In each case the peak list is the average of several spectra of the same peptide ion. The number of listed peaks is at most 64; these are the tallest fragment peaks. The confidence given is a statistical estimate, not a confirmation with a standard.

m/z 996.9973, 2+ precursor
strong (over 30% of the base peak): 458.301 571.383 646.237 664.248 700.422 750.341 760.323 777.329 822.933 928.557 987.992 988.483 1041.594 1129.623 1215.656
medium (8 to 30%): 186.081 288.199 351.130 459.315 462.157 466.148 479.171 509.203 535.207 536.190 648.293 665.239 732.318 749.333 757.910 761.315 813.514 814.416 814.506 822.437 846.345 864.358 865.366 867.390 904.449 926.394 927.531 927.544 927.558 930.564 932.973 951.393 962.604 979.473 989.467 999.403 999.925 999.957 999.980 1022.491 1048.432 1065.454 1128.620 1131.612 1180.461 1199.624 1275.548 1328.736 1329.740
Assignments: y2 +IR 288.20, y4 +GI 458.30, y5 +I 571.38, y6 +E 700.42, y7 +I 813.51, y8 +N 927.56, y9 +N 1041.59, y10 +S 1128.62, y11 +S 1215.66, y12 +I 1328.74, y14²⁺ +GQ(+0.98) 757.91, y15²⁺ +E 822.44, b4 479.17, b5 +G 536.19, b6 +Q(+0.98) 665.24, b8 +IS 865.37, b11 +SNN 1180.46, b7-H2O 760.32, b10-H2O 1048.43, b12-H2O 1275.55, p-H2O²⁺ 987.99, p-NH3²⁺ 988.48, b7-H2O iso1 761.32
Peptide matches: {"EGYEGQ(+0.98)ISSNNIEIGIIR": "more likely than not", "EGYEGQISSN(+0.98)NIEIGIIR": "less likely", "EGYEGQISSNN(+0.98)IEIGIIR": "less likely"}
Localization is not certain.

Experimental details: The material is from Zea mays. Ions fragmented via CID.